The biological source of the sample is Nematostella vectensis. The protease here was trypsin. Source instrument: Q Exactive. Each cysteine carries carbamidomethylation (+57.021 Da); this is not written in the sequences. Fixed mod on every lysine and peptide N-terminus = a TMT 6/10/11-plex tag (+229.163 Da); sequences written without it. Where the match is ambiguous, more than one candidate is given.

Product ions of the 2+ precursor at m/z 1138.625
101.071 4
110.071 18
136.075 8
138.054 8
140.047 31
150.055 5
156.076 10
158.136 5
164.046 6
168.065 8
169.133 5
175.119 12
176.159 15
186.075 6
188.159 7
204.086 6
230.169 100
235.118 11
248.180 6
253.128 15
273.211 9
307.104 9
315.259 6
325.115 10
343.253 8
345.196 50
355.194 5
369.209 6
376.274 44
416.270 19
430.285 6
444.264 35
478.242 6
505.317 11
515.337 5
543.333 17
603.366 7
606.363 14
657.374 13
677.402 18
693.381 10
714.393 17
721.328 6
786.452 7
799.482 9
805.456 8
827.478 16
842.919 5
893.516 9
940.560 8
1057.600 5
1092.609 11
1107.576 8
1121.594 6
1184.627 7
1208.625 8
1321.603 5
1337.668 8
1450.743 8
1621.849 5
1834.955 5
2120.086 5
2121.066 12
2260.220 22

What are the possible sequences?
* DVVNGLLEDSSLQATEK | 99%

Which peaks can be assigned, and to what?
y1 = 376.274; y2 = 505.317; y3 = 606.363; y4 = 677.402; y5 = 805.456; y8 = 1092.609; b1 = 345.196; b2 = 444.264; b3 = 543.333; b4 = 657.374; b5 = 714.393; b6 = 827.478; b7 = 940.560; b9 = 1184.627; a2 = 416.270; a3 = 515.337; a6 = 799.482; Imm-Q = 101.071; tag ion = 230.169

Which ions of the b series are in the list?
b1, b2, b3, b4, b5, b6, b7 and b9.

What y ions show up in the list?
y1, y2, y3, y4, y5 and y8.

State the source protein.
non-specific serine/threonine protein kinase (NEMVEDRAFT_v1g237501, A7STD0), residues 93 to 109.

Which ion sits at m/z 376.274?
At m/z 376.274: y1, corresponding to the last residue (K), charge 1+.